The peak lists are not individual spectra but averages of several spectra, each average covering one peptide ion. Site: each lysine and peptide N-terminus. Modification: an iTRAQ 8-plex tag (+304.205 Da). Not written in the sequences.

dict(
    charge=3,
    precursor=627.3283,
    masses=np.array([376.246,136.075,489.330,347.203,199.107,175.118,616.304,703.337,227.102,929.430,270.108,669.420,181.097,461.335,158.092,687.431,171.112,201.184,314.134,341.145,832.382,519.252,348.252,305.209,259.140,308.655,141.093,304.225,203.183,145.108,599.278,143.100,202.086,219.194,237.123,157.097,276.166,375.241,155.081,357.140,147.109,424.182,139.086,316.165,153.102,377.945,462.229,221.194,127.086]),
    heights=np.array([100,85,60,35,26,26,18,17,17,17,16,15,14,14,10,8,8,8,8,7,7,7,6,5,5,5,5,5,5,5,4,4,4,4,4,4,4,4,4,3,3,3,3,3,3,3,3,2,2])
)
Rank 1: ALPTYTPESPGDATR [confident, 99%]
Modifications: only the fixed ones | Calculated mass: 1878.9630 Da | Intensity explained: 89% | From protein: Transketolase-1, chloroplastic (TKL-1, Q8RWV0) | Residues: 420-434 | Order taken from the database: P3-T4, Y5-T6
Explained peaks:
  127.086 int PG-CO
  136.075 imm. Y
  155.081 int PG
  158.092 y1-NH3
  171.112 int PT-CO
  175.118 y1
  181.097 int PT-H2O
  199.107 int PT
  227.102 int PE
  259.140 y2-NH3
  270.108 int PGD
  276.166 y2
  305.209 whole tag
  308.655 y6^2
  314.134 int PES
  341.145 int PGDA
  347.203 y3
  348.252 a1
  357.140 int SPGD
  376.246 b1
  461.335 a2
  462.229 y4
  489.330 b2
  519.252 y5
  599.278 y6-NH3
  616.304 y6
  669.420 b4-H2O
  687.431 b4
  703.337 y7
  832.382 y8
  929.430 y9

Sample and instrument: Biological source: Arabidopsis thaliana. Fragmentation technique: HCD.